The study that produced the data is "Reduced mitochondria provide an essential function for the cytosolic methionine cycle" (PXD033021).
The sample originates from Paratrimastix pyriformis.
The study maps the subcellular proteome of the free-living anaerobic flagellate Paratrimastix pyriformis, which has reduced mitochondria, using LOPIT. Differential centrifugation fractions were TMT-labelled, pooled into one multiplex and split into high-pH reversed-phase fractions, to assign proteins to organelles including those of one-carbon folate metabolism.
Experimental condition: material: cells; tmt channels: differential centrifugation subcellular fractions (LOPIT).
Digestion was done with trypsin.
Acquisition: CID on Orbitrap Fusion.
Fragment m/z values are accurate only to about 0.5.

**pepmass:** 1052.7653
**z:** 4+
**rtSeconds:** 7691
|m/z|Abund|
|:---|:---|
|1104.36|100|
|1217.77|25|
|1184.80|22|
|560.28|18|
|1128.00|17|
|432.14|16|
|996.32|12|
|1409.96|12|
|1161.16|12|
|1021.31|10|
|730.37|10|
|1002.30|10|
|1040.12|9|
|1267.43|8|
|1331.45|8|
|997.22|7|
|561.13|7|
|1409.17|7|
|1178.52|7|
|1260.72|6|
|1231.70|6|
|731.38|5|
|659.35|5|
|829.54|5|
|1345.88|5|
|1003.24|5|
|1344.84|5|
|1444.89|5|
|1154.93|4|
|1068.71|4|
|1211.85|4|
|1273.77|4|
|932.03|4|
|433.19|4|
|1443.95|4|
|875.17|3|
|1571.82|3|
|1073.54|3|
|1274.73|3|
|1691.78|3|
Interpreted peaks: y4 (560.28), y3 (432.14), b15²⁺ (996.32), y6 (730.37), y19²⁺ (1002.30), y4+i (561.13), b25²⁺ (1409.17), y6+i (731.38), y5 (659.35), y7 (829.54), y3+i (433.19), b13²⁺ (875.17), b12-NH3 (1571.82)
Suggested sequence: (+229.16)-TIHPLDVYTN(+0.98)GFC(+57.02)LESGAPGTAQGVGSQQYVAVQPC(+57.02)R (0.55); (+229.16)-TIHPLDVYTNGFC(+57.02)LESGAPGTAQ(+0.98)GVGSQQYVAVQPC(+57.02)R (0.05)
These differ only in where the modification sits.
Measured neutral mass: 4207.032 Da